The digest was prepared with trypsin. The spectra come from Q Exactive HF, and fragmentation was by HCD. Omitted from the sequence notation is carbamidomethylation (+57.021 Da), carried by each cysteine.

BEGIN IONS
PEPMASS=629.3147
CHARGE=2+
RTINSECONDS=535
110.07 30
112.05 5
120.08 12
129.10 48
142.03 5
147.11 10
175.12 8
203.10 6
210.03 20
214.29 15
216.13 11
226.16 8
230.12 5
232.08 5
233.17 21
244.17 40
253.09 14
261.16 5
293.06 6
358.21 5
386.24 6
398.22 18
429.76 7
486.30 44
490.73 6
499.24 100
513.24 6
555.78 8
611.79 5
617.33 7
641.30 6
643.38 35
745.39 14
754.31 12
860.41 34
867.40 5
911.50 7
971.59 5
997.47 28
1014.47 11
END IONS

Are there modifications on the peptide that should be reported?
The answer is no.

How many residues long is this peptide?
11 residues long.

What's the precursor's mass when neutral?
Neutral mass = 2 × (m/z − 1.00728) = 1256.615 Da.

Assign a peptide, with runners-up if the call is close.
{"FIHDQTSANPK": "99%"}

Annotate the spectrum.
y1 = 147.11 | y2 = 244.17 | y3 = 358.21 | y6 = 617.33 | y7 = 745.39 | y8 = 860.41 | y9 = 997.47 | y9 2+ = 499.24 | y10 2+ = 555.78 | b2 = 261.16 | b3 = 398.22 | b4 = 513.24 | b5 = 641.30 | b9 = 1014.47 | y1-H2O = 129.10 | y2-H2O = 226.16 | y9-NH3 2+ = 490.73 | a2 = 233.17 | int. QT = 230.12 | int. HD = 253.09 | Imm-H = 110.07 | Imm-F = 120.08

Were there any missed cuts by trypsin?
None present.

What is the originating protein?
Tricarboxylate transport protein B, mitochondrial (slc25a1b, F1R4U0), residues 156 to 166 (shared; other genes: 1).

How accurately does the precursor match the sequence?
Error -0.1 ppm vs. calculated m/z 629.3148.